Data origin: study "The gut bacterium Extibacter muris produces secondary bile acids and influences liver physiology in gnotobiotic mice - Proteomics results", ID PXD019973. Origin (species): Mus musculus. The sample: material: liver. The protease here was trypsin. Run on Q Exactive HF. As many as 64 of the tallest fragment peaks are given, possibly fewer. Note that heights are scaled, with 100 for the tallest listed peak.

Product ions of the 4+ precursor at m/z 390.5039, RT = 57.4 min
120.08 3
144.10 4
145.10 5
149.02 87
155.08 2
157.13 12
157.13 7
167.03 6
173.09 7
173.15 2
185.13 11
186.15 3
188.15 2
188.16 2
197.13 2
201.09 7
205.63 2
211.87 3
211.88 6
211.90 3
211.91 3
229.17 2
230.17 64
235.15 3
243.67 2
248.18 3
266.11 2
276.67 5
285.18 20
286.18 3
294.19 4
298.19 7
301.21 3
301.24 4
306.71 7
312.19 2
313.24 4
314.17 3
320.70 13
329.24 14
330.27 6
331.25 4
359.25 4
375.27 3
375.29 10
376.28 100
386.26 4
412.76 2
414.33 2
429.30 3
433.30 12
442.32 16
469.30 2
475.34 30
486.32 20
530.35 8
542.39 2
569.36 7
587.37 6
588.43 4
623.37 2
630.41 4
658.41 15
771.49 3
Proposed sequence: K[+229.1629]QTALAELVK[+229.1629] (confidence 90%)
Mass error: +0.3 ppm | Bonds covered: 7 of 9 | Protein match: Albumin (Alb, P07724) | Location: 549-558
Peak identities:
| m/z | ion |
|---|---|
| 230.17 | tag ion |
| 235.15 | b2-NH3^2 |
| 243.67 | b2^2 |
| 285.18 | b3-H2O^2 |
| 286.18 | int TAL |
| 294.19 | b3^2 |
| 314.17 | int LAE |
| 320.70 | b4-H2O^2 |
| 330.27 | a1 |
| 359.25 | y1-NH3 |
| 376.28 | y1 |
| 412.76 | b6-H2O^2 |
| 469.30 | b2-NH3 |
| 475.34 | y2 |
| 486.32 | b2 |
| 569.36 | b3-H2O |
| 587.37 | b3 |
| 588.43 | y3 |
| 630.41 | a4 |
| 658.41 | b4 |
| 771.49 | b5 |